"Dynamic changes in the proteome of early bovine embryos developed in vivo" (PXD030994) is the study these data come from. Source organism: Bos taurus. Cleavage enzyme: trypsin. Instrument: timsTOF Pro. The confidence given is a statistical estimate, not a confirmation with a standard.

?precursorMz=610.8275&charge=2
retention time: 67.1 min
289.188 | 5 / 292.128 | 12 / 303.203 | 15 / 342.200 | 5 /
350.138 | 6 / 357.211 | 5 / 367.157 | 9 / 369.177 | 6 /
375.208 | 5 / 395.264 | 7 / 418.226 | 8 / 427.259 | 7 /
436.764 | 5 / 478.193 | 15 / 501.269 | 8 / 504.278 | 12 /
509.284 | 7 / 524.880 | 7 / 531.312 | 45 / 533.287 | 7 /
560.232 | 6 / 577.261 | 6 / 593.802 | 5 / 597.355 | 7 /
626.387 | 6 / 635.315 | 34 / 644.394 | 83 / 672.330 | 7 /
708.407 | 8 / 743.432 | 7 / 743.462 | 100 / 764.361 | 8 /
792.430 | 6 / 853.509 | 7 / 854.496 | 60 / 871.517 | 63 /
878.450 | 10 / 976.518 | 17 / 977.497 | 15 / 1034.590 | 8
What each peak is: 303.203: y3 +GVK; 418.226: y4 +D; 531.312: y5 +L; 644.394: y6 +I; 743.462: y7 +V; 871.517: y8 +Q; 1034.590: y9 +Y; 350.138: b3 +DAY; 478.193: b4 +Q; 577.261: b5 +V; 626.387: y6-H2O; 853.509: y8-H2O; 854.496: y8-NH3; 427.259: y8-H2O^2+; 509.284: y9-NH3^2+; 560.232: b5-NH3; 672.330: b6-H2O; 292.128: int YQ; 504.278: int YQVI
Top hit: DAYQVILDGVK, 0.99
Elemental formula: C55H89N13O18; Calculated monoisotopic mass: 1219.6449 Da; Precursor error: -3.6 ppm; Explained intensity: 72%; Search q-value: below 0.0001; Protein: Apoptosis inhibitor 5 (API5, E1BEI0); Taxon: Bos taurus; Observed mass: 1219.640 Da; Order not shown by the fragments: D1-A2, G9-K11
Looks chimeric with: IEVIEIMTDR/2 at m/z 609.82, with 342.200: b3; 635.315: y5; 764.361: y6; 976.518: y8